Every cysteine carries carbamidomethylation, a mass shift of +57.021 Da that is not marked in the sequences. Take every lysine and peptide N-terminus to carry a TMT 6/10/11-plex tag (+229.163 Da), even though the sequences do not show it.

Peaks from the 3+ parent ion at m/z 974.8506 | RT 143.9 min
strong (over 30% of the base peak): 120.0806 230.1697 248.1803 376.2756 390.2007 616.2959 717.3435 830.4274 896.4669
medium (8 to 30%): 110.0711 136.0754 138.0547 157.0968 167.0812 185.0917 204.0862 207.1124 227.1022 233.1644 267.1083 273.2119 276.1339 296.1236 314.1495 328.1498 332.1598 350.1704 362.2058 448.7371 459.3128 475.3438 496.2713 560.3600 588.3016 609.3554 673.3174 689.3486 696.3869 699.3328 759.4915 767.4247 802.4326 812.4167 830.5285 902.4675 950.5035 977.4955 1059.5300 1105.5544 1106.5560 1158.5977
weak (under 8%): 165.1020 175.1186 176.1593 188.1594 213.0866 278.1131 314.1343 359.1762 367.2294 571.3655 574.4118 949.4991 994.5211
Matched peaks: 376.2756 (y1), 475.3438 (y2), 574.4118 (y3), 759.4915 (y5), 830.5285 (y6), 367.2294 (b1), 496.2713 (b2), 609.3554 (b3), 696.3869 (b4), 767.4247 (b5), 896.4669 (b6), 448.7371 (b6(2+)), 1059.5300 (b7), 1158.5977 (b8), 1105.5544 (y18-NH3(2+)), 296.1236 (int. PES-H2O), 314.1343 (int. PES), 110.0711 (immonium H), 120.0806 (immonium F), 136.0754 (immonium Y), 230.1697 (whole tag)
Likeliest peptide: HELSAEYVPDPESVFYAGQVVK
How sure: 99%
Chemical formula: C129[13C]8H206N28[15N]2O40
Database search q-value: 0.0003

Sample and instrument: Sample from Sus scrofa domesticus. The sample: material: lung tissue; tmt mix: control and hydrogen sulfide inhalation lung samples; fraction: fraction 4. Digest: trypsin. Which instrument and fragmentation? Orbitrap Fusion Lumos and HCD.